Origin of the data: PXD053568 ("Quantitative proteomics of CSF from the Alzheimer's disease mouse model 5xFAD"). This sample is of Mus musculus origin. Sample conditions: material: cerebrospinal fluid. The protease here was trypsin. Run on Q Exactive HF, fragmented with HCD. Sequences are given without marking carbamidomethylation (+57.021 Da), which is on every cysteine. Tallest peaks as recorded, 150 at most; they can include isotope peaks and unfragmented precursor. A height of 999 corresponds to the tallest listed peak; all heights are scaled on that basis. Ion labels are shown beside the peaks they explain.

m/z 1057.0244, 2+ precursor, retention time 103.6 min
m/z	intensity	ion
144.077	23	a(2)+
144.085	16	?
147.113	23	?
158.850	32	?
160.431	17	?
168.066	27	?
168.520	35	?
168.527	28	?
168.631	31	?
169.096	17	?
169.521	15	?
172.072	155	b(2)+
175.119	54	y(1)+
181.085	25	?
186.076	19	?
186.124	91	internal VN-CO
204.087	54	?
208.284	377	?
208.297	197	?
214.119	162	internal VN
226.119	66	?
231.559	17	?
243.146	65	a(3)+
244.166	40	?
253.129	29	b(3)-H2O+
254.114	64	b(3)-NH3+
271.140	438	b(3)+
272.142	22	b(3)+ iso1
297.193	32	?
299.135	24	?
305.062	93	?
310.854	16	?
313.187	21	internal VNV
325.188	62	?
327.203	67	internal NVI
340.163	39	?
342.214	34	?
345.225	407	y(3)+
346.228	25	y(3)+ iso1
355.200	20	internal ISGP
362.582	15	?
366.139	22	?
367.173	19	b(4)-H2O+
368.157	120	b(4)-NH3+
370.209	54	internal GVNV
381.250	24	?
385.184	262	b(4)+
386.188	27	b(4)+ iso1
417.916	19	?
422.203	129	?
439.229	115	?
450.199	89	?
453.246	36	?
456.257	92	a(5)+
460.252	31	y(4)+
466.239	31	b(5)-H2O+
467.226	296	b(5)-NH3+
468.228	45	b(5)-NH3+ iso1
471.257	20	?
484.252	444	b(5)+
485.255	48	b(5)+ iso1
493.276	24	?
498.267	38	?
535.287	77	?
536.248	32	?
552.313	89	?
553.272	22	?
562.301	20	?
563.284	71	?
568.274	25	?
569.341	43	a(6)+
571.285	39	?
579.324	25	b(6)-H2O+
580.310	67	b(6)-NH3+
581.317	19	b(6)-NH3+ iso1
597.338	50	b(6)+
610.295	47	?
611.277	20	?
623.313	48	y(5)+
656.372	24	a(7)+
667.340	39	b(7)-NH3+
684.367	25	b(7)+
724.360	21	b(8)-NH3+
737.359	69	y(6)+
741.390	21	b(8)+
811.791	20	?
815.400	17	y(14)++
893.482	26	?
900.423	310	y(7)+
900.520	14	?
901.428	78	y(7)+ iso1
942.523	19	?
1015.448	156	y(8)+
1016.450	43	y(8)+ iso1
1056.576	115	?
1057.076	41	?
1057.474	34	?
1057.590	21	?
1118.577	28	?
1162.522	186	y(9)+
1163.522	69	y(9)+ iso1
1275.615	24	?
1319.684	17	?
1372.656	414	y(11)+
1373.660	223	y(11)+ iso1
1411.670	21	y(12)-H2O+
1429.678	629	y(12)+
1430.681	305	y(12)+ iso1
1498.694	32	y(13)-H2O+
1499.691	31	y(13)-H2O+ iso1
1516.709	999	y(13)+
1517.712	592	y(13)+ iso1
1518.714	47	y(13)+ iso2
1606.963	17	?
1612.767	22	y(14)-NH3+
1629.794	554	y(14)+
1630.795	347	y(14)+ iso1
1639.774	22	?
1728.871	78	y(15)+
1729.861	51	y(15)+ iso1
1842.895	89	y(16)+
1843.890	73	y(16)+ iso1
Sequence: NGVNVISGPIFDYNYN(deam)GLR (prob. 99%)
Mods: deamidation on N16
Chemical formula: C95H141N25O30
Theoretical neutral mass: 2112.0276 Da
Share of listed intensity explained: 77%
Backbone bonds with an ion: 15 of 18
Source protein: Autotaxin (Enpp2, Q9R1E6)
Position in protein: 728-746
Protein's organism: Mus musculus